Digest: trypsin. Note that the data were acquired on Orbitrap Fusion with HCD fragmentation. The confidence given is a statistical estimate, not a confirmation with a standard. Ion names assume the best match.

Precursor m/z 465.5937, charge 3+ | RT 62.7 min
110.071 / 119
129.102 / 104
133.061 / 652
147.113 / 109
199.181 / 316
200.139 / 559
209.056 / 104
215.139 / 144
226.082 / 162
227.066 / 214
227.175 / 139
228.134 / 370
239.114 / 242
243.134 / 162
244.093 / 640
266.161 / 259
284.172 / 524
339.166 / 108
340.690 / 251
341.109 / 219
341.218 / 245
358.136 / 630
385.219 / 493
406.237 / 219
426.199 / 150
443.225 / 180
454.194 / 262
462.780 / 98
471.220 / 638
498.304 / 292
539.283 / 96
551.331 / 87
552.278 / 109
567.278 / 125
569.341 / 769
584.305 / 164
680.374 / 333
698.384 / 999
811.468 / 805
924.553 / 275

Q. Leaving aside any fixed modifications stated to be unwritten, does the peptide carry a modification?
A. No, none.

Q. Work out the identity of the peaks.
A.
immonium H: 110.071
y1-H2O: 129.102
y1: 147.113
internal LI-CO: 199.181
internal NL-CO: 200.139
internal LT: 215.139
b2-H2O: 226.082
b2-NH3: 227.066
internal LI: 227.175
internal NL: 228.134
internal TH: 239.114
internal IE: 243.134
b2: 244.093
y2-H2O: 266.161
y2: 284.172
y6-H2O 2+: 340.690
b3-NH3: 341.109
internal NLI: 341.218
b3: 358.136
y3: 385.219
y7 2+: 406.237
a4: 443.225
b4-NH3: 454.194
y8 2+: 462.780
b4: 471.220
y4: 498.304
y5-H2O: 551.331
b5-NH3: 567.278
y5: 569.341
b5: 584.305
y6: 698.384
y7: 811.468
y8: 924.553

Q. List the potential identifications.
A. DQNLIIEALTHK
Probability correct: 99%